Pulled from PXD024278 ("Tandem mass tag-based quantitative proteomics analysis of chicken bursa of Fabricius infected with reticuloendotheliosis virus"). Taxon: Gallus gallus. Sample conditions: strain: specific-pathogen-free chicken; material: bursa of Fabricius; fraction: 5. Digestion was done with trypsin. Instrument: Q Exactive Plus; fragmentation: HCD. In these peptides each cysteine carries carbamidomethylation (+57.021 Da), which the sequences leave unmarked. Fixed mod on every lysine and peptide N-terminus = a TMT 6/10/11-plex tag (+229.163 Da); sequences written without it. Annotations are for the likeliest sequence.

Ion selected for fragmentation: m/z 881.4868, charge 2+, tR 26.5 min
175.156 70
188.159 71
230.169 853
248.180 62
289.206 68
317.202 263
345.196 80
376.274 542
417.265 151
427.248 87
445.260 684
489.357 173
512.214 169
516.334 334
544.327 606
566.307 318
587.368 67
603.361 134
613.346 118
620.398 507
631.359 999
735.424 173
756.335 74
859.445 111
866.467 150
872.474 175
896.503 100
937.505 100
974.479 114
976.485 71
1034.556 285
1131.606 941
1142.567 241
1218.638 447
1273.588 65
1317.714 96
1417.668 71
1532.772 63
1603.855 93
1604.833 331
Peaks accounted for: 376.274: y1 +K | 489.357: y2 +L | 620.398: y3 +M | 735.424: y4 +D | 866.467: y5 +M | 937.505: y6 +A | 1034.556: y7 +P | 1131.606: y8 +P | 566.307: y8²⁺ | 1218.638: y9 +S | 1317.714: y10 +V | 317.202: b1 +S | 445.260: b2 +Q | 544.327: b3 +V | 631.359: b4 +S | 896.503: b7 +PPA | 1142.567: b9 +MD | 427.248: b2-H2O | 613.346: b4-H2O | 289.206: a1 | 417.265: a2 | 516.334: a3 | 603.361: a4 | 872.474: precursor-H2O²⁺ | 512.214: internal PPAMD | 230.169: tag ion
What it could be:
1) SQVSPPAMDMLK [0.99]
Molecular formula: C71[13C]8H134N16[15N]2O22S2
Backbone bonds with an ion: 11 of 11
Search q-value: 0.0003
Protein match: Peptidase inhibitor 16 (PI16, A0A8V1AB92)
Location: 75-86
Protein's organism: Gallus gallus